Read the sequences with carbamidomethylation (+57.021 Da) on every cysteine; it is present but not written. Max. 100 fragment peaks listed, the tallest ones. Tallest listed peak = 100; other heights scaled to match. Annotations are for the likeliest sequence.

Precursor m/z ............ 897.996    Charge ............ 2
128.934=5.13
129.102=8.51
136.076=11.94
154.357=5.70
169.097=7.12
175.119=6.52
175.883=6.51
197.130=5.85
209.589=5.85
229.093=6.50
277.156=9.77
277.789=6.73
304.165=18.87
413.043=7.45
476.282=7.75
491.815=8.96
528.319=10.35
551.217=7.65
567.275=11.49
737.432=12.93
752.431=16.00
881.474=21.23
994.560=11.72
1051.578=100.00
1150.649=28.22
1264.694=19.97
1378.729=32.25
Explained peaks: {"175.119": "y1 +R", "476.282": "y4 +TLS", "752.431": "y6 +YL", "881.474": "y7 +E", "994.560": "y8 +L", "1051.578": "y9 +G", "1150.649": "y10 +V", "1264.694": "y11 +N", "1378.729": "y12 +N", "304.165": "b3 +VGF", "129.102": "a2", "229.093": "NN internal", "277.156": "YL internal", "136.076": "Y immonium"}
Putative peptide: VGFLNNVGLEYLTLSR - 0.99
Molecular formula: C82H131N21O24; Calculated mass: 1793.9676 Da; Intensity explained: 75%; Bond coverage: 10 of 15; From protein: UvrABC system protein A (uvrA, B0MH31); Residues: 469-484; Protein's organism: Anaerostipes caccae; Neutral mass: 1793.977 Da

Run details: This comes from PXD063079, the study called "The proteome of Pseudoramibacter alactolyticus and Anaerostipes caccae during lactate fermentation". The study's record names Anaerostipes caccae and Pseudoramibacter alactolyticus. Experimental condition: material: cells; time: mid-exponential phase. Digest: trypsin. These are HCD spectra acquired on Q Exactive.